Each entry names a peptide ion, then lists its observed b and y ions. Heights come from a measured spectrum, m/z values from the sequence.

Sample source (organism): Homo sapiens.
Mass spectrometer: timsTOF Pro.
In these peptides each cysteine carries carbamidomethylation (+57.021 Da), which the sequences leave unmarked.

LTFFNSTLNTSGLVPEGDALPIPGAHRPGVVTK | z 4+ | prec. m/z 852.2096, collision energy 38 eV
mz=248.160, y=29, assignment=y2+; mz=509.276, y=31, assignment=b4+; mz=511.299, y=33, assignment=y10++; mz=559.825, y=51, assignment=y11++; mz=600.372, y=4, assignment=y6+; mz=623.319, y=24, assignment=b5+; mz=664.893, y=85, assignment=y13++; mz=710.351, y=8, assignment=b6+
mz=756.954, y=22, assignment=y15++; mz=811.398, y=60, assignment=b7+; mz=814.468, y=37, assignment=y16++; mz=842.978, y=13, assignment=y17++; mz=907.500, y=21, assignment=y18++; mz=924.483, y=26, assignment=b8+; mz=956.026, y=100, assignment=y19++; mz=964.569, y=17, assignment=y9+
mz=1005.560, y=14, assignment=y20++; mz=1021.590, y=8, assignment=y10+; mz=1038.526, y=13, assignment=b9+; mz=1062.102, y=16, assignment=y21++; mz=1090.613, y=29, assignment=y22++; mz=1118.643, y=40, assignment=y11+; mz=1139.573, y=19, assignment=b10+; mz=1231.727, y=34, assignment=y12+
mz=1241.674, y=19, assignment=y25++; mz=1283.627, y=19, assignment=b12+; mz=1328.780, y=30, assignment=y13+; mz=1396.711, y=3, assignment=b13+; mz=1495.779, y=27, assignment=b14+

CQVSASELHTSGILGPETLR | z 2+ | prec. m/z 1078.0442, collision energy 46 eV
mz=388.165, y=50, assignment=b3+; mz=546.234, y=65, assignment=b5+; mz=615.346, y=50, assignment=y5+; mz=672.367, y=88, assignment=y6+; mz=785.452, y=62, assignment=y7+; mz=898.536, y=88, assignment=y8+; mz=955.557, y=53, assignment=y9+; mz=1012.452, y=21, assignment=b9+
mz=1042.589, y=100, assignment=y10+; mz=1113.499, y=41, assignment=b10+; mz=1257.553, y=60, assignment=b12+; mz=1393.780, y=23, assignment=y13+

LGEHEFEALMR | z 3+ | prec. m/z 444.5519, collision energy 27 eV
mz=419.243, y=71, assignment=y3+; mz=490.281, y=56, assignment=y4+; mz=516.750, y=59, assignment=y8++; mz=566.257, y=97, assignment=b5+; mz=619.323, y=61, assignment=y5+; mz=766.392, y=69, assignment=y6+; mz=842.368, y=100, assignment=b7+; mz=895.434, y=76, assignment=y7+
mz=913.405, y=46, assignment=b8+

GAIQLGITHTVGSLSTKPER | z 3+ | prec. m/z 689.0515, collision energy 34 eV
mz=242.150, y=78, assignment=b3+; mz=370.208, y=50, assignment=b4+; mz=401.214, y=59, assignment=y3+; mz=529.309, y=28, assignment=y4+; mz=540.314, y=38, assignment=b6+; mz=630.357, y=39, assignment=y5+; mz=656.354, y=45, assignment=y12++; mz=706.878, y=56, assignment=y13++
mz=717.389, y=41, assignment=y6+; mz=791.931, y=31, assignment=y15++; mz=830.473, y=24, assignment=y7+; mz=848.473, y=100, assignment=y16++; mz=912.502, y=5, assignment=y17++; mz=974.527, y=50, assignment=y9+; mz=1073.595, y=81, assignment=y10+; mz=1174.643, y=47, assignment=y11+
mz=1311.702, y=44, assignment=y12+

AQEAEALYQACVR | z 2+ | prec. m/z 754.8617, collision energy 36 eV
mz=329.146, y=62, assignment=b3+; mz=400.183, y=16, assignment=b4+; mz=434.218, y=18, assignment=y3+; mz=505.255, y=42, assignment=y4+; mz=529.225, y=27, assignment=b5+; mz=600.262, y=28, assignment=b6+; mz=633.314, y=31, assignment=y5+; mz=713.346, y=40, assignment=b7+
mz=796.377, y=37, assignment=y6+; mz=909.461, y=100, assignment=y7+; mz=980.498, y=36, assignment=y8+; mz=1004.468, y=38, assignment=b9+; mz=1109.541, y=93, assignment=y9+; mz=1180.578, y=39, assignment=y10+; mz=1309.620, y=16, assignment=y11+

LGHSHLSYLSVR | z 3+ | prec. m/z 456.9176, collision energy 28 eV
mz=274.187, y=10, assignment=y2+; mz=308.172, y=23, assignment=b3+; mz=361.219, y=36, assignment=y3+; mz=395.204, y=22, assignment=b4+; mz=419.245, y=24, assignment=y7++; mz=474.303, y=53, assignment=y4+; mz=487.775, y=53, assignment=y8++; mz=532.263, y=52, assignment=b5+
mz=599.820, y=39, assignment=y10++; mz=628.331, y=26, assignment=y11++; mz=637.367, y=100, assignment=y5+; mz=645.347, y=18, assignment=b6+; mz=724.399, y=38, assignment=y6+; mz=732.379, y=26, assignment=b7+; mz=837.483, y=11, assignment=y7+; mz=974.542, y=14, assignment=y8+
mz=1061.574, y=17, assignment=y9+

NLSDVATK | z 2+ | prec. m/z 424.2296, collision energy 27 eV
mz=248.160, y=19, assignment=y2+; mz=319.198, y=20, assignment=y3+; mz=418.266, y=40, assignment=y4+; mz=430.193, y=7, assignment=b4+; mz=533.293, y=48, assignment=y5+; mz=620.325, y=100, assignment=y6+; mz=733.409, y=13, assignment=y7+

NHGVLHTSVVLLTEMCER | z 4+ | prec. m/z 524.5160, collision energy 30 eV
mz=252.109, y=23, assignment=b2+; mz=304.162, y=58, assignment=y2+; mz=329.675, y=49, assignment=b6++; mz=380.198, y=58, assignment=b7++; mz=408.199, y=35, assignment=b4+; mz=423.714, y=41, assignment=b8++; mz=464.192, y=31, assignment=y3+; mz=473.249, y=51, assignment=b9++
mz=521.283, y=19, assignment=b5+; mz=522.783, y=37, assignment=b10++; mz=579.325, y=100, assignment=b11++; mz=595.233, y=38, assignment=y4+; mz=658.342, y=71, assignment=b6+; mz=686.391, y=32, assignment=b13++; mz=724.275, y=24, assignment=y5+; mz=825.323, y=42, assignment=y6+
mz=846.422, y=41, assignment=b8+; mz=938.407, y=24, assignment=y7+; mz=945.490, y=20, assignment=b9+; mz=1044.558, y=15, assignment=b10+; mz=1051.491, y=33, assignment=y8+